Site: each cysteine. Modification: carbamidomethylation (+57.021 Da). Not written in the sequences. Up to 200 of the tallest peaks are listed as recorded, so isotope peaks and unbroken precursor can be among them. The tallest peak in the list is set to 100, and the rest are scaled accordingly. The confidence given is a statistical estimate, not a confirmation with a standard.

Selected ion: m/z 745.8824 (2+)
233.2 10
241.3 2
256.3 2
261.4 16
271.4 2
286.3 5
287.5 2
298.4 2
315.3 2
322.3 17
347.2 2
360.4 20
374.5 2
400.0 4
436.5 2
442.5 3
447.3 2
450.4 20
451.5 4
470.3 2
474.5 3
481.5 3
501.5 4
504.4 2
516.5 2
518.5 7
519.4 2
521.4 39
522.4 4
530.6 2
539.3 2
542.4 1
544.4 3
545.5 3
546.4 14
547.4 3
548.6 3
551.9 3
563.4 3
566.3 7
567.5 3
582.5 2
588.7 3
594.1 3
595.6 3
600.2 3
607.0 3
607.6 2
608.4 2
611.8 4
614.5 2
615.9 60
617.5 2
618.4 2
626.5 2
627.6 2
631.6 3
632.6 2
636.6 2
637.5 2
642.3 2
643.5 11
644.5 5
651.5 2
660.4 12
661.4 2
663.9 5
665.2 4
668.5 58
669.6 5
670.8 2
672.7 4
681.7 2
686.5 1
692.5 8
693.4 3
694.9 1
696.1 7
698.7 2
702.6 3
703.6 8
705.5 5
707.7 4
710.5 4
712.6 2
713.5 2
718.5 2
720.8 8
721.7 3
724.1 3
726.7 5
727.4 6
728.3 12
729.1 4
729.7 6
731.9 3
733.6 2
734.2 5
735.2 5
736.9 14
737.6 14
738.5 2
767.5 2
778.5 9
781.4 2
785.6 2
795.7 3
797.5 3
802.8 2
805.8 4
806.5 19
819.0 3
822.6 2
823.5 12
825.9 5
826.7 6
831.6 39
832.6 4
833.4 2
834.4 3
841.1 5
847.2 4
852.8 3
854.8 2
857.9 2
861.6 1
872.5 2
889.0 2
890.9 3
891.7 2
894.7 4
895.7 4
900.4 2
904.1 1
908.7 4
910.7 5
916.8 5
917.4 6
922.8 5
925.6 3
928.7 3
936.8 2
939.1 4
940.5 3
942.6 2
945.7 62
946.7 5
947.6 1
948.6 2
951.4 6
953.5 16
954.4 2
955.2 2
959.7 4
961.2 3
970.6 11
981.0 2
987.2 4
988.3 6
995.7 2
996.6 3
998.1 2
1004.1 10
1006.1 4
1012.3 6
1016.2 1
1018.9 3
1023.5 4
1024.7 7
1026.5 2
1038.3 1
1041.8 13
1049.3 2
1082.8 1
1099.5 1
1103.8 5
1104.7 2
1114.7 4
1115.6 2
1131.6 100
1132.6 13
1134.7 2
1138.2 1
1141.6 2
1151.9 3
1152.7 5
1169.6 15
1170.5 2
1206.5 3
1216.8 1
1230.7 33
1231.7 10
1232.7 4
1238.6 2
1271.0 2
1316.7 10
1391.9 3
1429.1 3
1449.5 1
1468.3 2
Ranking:
#1 FLVWNYFAQFR, confident
Elemental formula: C76H99N17O15 | Precursor mass error: -0.3 ppm | Intensity explained: 56% | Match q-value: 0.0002 | Measured neutral mass: 1489.750 Da | Order taken from the database: F1-L2
Fragment matches:
322.3 y2
450.4 y3
521.4 y4
668.5 y5
831.6 y6
945.7 y7
1131.6 y8
1230.7 y9
615.9 y9++
261.4 b2
360.4 b3
546.4 b4
660.4 b5
823.5 b6
970.6 b7
1041.8 b8
1169.6 b9
1316.7 b10
643.5 b5-NH3
806.5 b6-NH3
1024.7 b8-NH3
1152.7 b9-NH3
233.2 a2
518.5 a4
736.9 parent-H2O++
451.5 y3 isotope
522.4 y4 isotope
547.4 b4 isotope
644.5 b5-NH3 isotope
661.4 b5 isotope
669.6 y5 isotope
832.6 y6 isotope
946.7 y7 isotope
1132.6 y8 isotope
1170.5 b9 isotope
1231.7 y9 isotope

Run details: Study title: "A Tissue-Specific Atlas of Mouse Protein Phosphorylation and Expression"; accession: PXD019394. The sample comes from Mus musculus. Experimental condition: run type: fraction series; material: brain; extract: whole proteome, in-gel tryptic digest; fraction: 11. The proteins underwent trypsin digestion. The measurements used LTQ Orbitrap as the mass spectrometer and CID for fragmentation. Expect fragment mass errors of up to 0.5 m/z.